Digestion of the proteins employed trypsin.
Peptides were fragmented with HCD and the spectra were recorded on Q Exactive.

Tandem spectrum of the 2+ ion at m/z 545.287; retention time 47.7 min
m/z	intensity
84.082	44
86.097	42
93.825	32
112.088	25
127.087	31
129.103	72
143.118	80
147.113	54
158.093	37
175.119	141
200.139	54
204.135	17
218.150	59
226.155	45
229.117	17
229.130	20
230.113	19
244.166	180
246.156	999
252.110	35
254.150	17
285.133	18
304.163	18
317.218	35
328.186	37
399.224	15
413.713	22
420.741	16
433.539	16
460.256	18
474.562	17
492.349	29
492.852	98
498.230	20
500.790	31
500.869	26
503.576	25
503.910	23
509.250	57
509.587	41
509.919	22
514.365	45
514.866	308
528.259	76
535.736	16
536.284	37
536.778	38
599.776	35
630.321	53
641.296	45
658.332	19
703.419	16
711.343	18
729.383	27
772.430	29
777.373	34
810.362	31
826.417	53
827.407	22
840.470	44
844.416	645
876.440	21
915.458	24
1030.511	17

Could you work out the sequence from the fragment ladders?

With m/z 545.287 and charge 2+, the precursor has a neutral mass of 1088.559 Da.

Take water plus a proton (19.018) as the start and read the y series from the C-terminus:
y1 175.119: +156.101 = R
y2 246.156: +71.037 = A
y4 460.256: +214.100 = a gap that fits D + V (order open)
y? 777.373: +317.117 = a gap that fits M + W (order open)
y? 876.440: +99.067 = V
Subtracting the last y ion from MH+: 213.13 = R with the terminal +57.02

b ladder, starting at 1.007 for a proton, read from the N-terminus:
b? 630.321: +629.314 = an unassigned stretch
b? 729.383: +99.062 = V
b? 844.416: +115.033 = D
b? 915.458: +71.042 = A
End of the b ladder to MH+ - H2O: 156.10 = R

Sequence with mass gaps: [Carbamidomethyl]-RV<gap 317.117>VDAR.

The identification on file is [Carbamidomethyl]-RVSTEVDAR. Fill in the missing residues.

317.117 = STE (calculated 317.122)
The whole peptide comes to 1088.557 Da, against 1088.559 measured.

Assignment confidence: fairly high
Fragment matches: 112.088 R-NH3 immonium, 158.093 y1-NH3, 175.119 y1, 229.117 internal EV, 229.130 y2-NH3, 246.156 y2, 460.256 y4, 536.284 precursor-H2O^2+, 536.778 precursor-NH3^2+, 630.321 b5, 729.383 b6, 777.373 y7, 844.416 b7, 876.440 y8, 915.458 b8